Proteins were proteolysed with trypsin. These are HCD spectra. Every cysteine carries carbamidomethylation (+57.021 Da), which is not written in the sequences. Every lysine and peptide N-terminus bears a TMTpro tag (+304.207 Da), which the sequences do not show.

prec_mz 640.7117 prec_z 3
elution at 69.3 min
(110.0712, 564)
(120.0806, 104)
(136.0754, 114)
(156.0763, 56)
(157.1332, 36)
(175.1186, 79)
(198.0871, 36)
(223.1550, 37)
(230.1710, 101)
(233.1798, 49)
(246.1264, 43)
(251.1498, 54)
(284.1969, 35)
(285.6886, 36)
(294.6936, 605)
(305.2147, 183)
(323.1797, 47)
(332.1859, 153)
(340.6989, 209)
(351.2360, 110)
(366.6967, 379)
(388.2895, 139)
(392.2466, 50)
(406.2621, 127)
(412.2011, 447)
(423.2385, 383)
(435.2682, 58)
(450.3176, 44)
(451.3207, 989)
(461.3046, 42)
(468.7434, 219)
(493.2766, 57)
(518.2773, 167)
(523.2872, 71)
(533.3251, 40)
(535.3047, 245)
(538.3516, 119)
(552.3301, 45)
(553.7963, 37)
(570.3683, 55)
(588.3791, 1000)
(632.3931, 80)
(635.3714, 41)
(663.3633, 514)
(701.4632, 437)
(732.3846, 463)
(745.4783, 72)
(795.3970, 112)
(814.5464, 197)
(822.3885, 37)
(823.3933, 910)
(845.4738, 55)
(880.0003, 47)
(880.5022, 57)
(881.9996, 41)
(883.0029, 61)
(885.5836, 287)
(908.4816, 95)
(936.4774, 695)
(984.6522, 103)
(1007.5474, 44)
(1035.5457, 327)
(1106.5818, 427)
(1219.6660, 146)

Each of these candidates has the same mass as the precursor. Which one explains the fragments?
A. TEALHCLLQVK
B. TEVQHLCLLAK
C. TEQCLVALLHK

Answer: C

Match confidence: confident
Annotated peaks: [(110.0712, "immonium H"), (223.1550, "int(LH-CO)"), (251.1498, "int(LH)"), (284.1969, "int(LVA)"), (294.6936, "y2(2+)"), (305.2147, "whole tag"), (351.2360, "y3(2+)"), (406.2621, "b1"), (435.2682, "int(ALLH)"), (451.3207, "y1"), (535.3047, "b2"), (570.3683, "y2-H2O"), (588.3791, "y2"), (635.3714, "a3"), (663.3633, "b3"), (701.4632, "y3"), (795.3970, "a4"), (814.5464, "y4"), (823.3933, "b4"), (885.5836, "y5"), (908.4816, "a5"), (936.4774, "b5"), (984.6522, "y6"), (1007.5474, "a6"), (1035.5457, "b6"), (1106.5818, "b7"), (1219.6660, "b8")]